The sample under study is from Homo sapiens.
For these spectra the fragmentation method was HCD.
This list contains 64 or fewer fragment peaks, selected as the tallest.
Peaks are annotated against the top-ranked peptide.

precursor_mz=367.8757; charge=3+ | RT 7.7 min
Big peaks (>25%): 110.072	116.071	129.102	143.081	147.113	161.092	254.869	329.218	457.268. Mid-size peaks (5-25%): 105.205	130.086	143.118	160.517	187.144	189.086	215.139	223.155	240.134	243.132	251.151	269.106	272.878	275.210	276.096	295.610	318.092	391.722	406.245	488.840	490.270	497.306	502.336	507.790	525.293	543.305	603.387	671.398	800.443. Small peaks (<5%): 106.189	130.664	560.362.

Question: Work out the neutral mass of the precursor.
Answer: From (m/z − 1.00728) × 3 we get 1100.605 Da.

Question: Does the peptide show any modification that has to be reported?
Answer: No.

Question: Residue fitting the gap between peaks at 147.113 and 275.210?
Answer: Subtraction gives 128.097, which matches the residue mass of lysine (K) (128.095).

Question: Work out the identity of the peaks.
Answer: 147.11 [y1 +K] | 275.21 [y2 +K] | 406.25 [y3 +M] | 543.31 [y4 +H] | 671.40 [y5 +K] | 800.44 [y6 +E] | 457.27 [y7++ +L] | 507.79 [y8++ +T] | 189.09 [b2 +ST] | 129.10 [y1-H2O] | 130.09 [y1-NH3] | 525.29 [y4-H2O] | 391.72 [y6-H2O++] | 161.09 [a2] | 110.07 [imm. H]

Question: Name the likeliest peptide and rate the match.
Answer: STLEKHMKK - 99%

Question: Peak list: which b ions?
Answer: b2.

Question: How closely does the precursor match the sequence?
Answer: The calculated m/z comes out at 367.8743, for an error of +3.7 ppm.

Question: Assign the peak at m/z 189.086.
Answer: The signal at m/z 189.086 corresponds to b2, namely the first 2 residues (ST), charge 1+.